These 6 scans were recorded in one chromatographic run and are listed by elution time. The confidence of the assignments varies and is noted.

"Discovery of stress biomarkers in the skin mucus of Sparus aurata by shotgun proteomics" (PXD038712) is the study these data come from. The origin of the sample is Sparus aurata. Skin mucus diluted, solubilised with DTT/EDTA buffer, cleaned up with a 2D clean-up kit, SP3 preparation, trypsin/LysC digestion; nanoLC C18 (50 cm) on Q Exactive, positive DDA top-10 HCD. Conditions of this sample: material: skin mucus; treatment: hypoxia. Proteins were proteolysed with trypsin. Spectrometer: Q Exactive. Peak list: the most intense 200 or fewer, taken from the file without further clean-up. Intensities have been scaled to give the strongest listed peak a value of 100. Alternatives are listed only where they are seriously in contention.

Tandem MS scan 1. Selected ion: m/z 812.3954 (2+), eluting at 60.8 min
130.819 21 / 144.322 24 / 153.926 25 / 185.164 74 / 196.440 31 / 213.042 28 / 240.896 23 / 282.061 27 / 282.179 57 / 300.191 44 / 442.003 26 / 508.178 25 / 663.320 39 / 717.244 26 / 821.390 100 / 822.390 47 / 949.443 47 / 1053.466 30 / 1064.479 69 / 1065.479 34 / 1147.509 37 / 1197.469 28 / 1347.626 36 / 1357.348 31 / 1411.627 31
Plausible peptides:
1. VTVM[Oxidation]LDRVAEDM[Oxidation]GR, probability 60%
2. anything else, probability 40%
Assigned peaks: 949.443 is y8, 1064.479 is y9, 300.191 is b3, 282.179 is b3-H2O, 1065.479 is y9 M+1

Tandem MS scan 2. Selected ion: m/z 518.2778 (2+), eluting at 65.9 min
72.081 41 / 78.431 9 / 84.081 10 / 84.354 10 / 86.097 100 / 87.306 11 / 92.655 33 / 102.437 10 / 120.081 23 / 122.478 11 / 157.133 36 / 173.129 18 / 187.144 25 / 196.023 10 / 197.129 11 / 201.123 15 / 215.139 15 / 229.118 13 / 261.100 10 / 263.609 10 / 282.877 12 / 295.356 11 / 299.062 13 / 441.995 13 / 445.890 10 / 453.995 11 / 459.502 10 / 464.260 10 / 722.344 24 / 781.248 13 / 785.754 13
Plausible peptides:
1. LTVEEAFAR, probability 90%
Precursor error: +1.3 ppm
Taxon: Sparus aurata
Assigned peaks: 464.260 is y4, 722.344 is y6, 215.139 is b2, 197.129 is b2-H2O, 187.144 is a2, 173.129 is int. TV-CO, 201.123 is int. TV, 229.118 is int. VE, 72.081 is immonium V, 86.097 is immonium L/I, 120.081 is immonium F

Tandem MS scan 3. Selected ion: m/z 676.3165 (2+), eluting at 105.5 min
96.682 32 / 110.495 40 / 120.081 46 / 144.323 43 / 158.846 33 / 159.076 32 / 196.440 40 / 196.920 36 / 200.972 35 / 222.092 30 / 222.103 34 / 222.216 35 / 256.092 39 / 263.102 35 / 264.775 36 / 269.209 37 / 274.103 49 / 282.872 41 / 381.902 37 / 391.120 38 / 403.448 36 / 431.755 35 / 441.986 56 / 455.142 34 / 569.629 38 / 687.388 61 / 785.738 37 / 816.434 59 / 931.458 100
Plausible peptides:
1. TGDFDELNVWR, probability 99%
Precursor error: -1.5 ppm
Taxon: Sparus aurata
Assigned peaks: 687.388 is y5, 816.434 is y6, 931.458 is y7, 159.076 is b2, 274.103 is b3, 256.092 is b3-H2O, 120.081 is immonium F

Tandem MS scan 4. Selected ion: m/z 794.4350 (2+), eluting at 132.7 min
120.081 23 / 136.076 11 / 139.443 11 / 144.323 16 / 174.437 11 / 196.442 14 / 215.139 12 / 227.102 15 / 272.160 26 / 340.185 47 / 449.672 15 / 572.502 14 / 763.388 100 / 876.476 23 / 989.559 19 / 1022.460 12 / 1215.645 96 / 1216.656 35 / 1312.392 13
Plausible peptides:
1. SALTPELIPALC[Carbamidomethyl]FR, probability 90%
Precursor error: +4.0 ppm
Taxon: Sparus aurata
Assigned peaks: 763.388 is y6, 876.476 is y7, 989.559 is y8, 1215.645 is y10, 272.160 is b3, 215.139 is int. LT, 227.102 is int. PE, 340.185 is int. PEL, 120.081 is immonium F, 1216.656 is y10 M+1

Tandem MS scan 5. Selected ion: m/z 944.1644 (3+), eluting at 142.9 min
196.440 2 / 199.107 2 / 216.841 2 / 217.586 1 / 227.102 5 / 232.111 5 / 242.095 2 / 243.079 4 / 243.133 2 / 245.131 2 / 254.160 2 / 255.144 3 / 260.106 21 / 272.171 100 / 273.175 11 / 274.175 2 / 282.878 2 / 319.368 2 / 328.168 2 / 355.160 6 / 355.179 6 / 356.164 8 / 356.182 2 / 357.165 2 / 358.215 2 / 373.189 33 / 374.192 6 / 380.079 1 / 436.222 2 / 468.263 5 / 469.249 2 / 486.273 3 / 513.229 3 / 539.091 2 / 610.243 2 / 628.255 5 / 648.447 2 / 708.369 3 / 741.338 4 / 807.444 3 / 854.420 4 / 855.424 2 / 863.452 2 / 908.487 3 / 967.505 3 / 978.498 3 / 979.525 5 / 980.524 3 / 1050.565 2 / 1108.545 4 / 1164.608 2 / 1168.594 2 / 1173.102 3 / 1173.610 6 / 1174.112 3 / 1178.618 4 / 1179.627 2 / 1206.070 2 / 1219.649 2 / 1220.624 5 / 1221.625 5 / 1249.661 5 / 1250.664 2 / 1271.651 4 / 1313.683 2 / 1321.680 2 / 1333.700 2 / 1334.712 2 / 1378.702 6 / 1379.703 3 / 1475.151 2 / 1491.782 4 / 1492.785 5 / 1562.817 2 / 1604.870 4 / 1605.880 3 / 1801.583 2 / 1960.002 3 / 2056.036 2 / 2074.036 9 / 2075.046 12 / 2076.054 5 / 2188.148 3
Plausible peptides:
1. QMLLPEQSADLLLEAQAATGHIIDPR, probability 99%
Precursor error: +0.7 ppm
Taxon: Sparus aurata
Assigned peaks: 272.171 is y2, 807.444 is y7, 908.487 is y8, 979.525 is y9, 1050.565 is y10, 1178.618 is y11, 1249.661 is y12, 1378.702 is y13, 1491.782 is y14, 1604.870 is y15, 1173.102 is y22^2, 260.106 is b2, 373.189 is b3, 486.273 is b4, 254.160 is y2-H2O, 255.144 is y2-NH3, 242.095 is b2-H2O, 243.079 is b2-NH3, 355.179 is b3-H2O, 356.164 is b3-NH3, 468.263 is b4-H2O, 469.249 is b4-NH3, 1321.680 is b12-H2O, 1271.651 is b24-NH3^2, 232.111 is a2, 199.107 is int. PE-CO, 227.102 is int. PE, 243.133 is int. LE, 245.131 is int. ML, 355.160 is int. PEQ, 358.215 is int. MLL, 513.229 is int. PEQSA, 628.255 is int. PEQSAD, 273.175 is y2 M+1, 356.182 is b3-H2O M+1, 357.165 is b3-NH3 M+1, 374.192 is b3 M+1, 980.524 is y9 M+1, 1173.610 is y22^2 M+1, 1174.112 is y22^2 M+2, 1179.627 is y11 M+1, 1250.664 is y12 M+1, 1379.703 is y13 M+1, 1492.785 is y14 M+1, 1605.880 is y15 M+1

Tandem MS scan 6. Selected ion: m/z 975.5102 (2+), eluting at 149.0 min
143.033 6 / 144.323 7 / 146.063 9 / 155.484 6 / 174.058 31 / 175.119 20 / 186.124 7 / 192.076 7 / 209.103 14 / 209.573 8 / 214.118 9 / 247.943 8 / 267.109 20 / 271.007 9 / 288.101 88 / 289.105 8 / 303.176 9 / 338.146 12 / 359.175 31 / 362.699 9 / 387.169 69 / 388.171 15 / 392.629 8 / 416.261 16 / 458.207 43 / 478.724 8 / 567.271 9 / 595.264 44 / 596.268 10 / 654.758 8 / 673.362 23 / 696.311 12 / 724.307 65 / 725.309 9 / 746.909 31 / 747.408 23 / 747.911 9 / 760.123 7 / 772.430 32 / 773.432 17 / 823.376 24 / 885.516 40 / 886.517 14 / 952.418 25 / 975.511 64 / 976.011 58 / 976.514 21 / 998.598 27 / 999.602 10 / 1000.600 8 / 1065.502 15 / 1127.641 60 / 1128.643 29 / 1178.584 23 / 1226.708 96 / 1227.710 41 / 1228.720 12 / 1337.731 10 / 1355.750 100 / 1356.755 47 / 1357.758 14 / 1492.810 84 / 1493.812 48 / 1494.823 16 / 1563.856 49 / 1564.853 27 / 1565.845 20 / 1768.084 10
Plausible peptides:
1. [Acetyl]-MNVAHEVELLVQEIQR, probability 99%
Precursor error: +0.9 ppm
Taxon: Sparus aurata
Assigned peaks: 175.119 is y1, 303.176 is y2, 416.261 is y3, 673.362 is y5, 772.430 is y6, 885.516 is y7, 998.598 is y8, 1127.641 is y9, 1226.708 is y10, 1355.750 is y11, 1492.810 is y12, 746.909 is y12^2, 1563.856 is y13, 174.058 is b1, 288.101 is b2, 387.169 is b3, 458.207 is b4, 595.264 is b5, 724.307 is b6, 823.376 is b7, 952.418 is b8, 1065.502 is b9, 1178.584 is b10, 1337.731 is y11-H2O, 146.063 is a1, 359.175 is a3, 567.271 is a5, 696.311 is a6, 975.511 is precursor^2, 186.124 is int. NV-CO, 209.103 is int. AH, 214.118 is int. NV, 267.109 is int. HE, 338.146 is int. AHE, 289.105 is b2 M+1, 388.171 is b3 M+1, 596.268 is b5 M+1, 725.309 is b6 M+1, 747.408 is y12^2 M+1, 747.911 is y12^2 M+2, 773.432 is y6 M+1, 886.517 is y7 M+1, 976.011 is precursor^2 M+1, 976.514 is precursor^2 M+2, 999.602 is y8 M+1, 1000.600 is y8 M+2, 1128.643 is y9 M+1, 1227.710 is y10 M+1, 1228.720 is y10 M+2, 1356.755 is y11 M+1, 1357.758 is y11 M+2, 1493.812 is y12 M+1, 1494.823 is y12 M+2, 1564.853 is y13 M+1, 1565.845 is y13 M+2